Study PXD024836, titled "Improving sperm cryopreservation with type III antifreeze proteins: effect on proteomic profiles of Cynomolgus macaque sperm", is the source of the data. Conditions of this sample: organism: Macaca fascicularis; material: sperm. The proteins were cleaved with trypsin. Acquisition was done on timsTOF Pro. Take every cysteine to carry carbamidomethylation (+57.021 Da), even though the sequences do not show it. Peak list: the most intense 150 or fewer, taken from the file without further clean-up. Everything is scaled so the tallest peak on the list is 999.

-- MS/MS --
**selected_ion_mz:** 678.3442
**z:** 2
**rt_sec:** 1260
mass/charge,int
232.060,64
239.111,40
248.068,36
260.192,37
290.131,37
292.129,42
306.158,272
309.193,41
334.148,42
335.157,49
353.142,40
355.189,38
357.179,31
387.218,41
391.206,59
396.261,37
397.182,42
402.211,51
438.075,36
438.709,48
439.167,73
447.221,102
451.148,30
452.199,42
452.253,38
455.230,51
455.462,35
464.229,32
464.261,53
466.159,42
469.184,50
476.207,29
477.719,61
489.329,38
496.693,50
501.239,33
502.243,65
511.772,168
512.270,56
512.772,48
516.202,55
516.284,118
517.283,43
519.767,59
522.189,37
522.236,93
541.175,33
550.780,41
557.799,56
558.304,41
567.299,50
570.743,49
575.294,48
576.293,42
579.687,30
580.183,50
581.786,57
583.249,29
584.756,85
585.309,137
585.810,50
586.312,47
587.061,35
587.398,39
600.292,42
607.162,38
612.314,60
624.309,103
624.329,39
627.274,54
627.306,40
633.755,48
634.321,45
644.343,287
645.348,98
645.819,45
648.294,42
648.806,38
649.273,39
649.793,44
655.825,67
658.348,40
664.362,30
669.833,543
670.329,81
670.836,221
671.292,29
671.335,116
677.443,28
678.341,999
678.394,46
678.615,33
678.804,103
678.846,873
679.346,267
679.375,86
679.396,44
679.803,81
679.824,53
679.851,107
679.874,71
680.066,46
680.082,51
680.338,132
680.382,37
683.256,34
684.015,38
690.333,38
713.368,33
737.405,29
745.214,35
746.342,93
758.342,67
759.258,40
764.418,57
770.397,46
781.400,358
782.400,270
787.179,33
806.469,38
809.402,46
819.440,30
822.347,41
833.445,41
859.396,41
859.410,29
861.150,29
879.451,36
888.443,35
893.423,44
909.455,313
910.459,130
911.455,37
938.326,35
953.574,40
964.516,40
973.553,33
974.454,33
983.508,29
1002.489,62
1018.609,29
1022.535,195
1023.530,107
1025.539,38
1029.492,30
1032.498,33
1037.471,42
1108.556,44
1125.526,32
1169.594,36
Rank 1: WFIQHQGNLGR
Confidence in the match: 0.99
Calculated mass: 1354.6895 Da; Error: -11.5 ppm; Intensity explained: 40%; Cleavages seen: 6 of 10; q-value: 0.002; Stretches of unproven order: G7-R11
Interpreted peaks:
y5 516.284
y6 644.343
y7 781.400
y7(2+) 391.206
y8 909.455
y8(2+) 455.230
y9 1022.535
y9(2+) 511.772
y10 1169.594
y10(2+) 585.309
b2 334.148
b4 575.294
y6-17 627.306
a2 306.158
precursor-17(2+) 669.833
precursor(2+) 678.341
y9(2+) iso1 512.270
y9(2+) iso2 512.772
y5 iso1 517.283
y10(2+) iso1 585.810
y10(2+) iso2 586.312
y6 iso1 645.348
precursor-17(2+) iso1 670.329
y7 iso1 782.400
y8 iso1 910.459
y8 iso2 911.455
y9 iso1 1023.530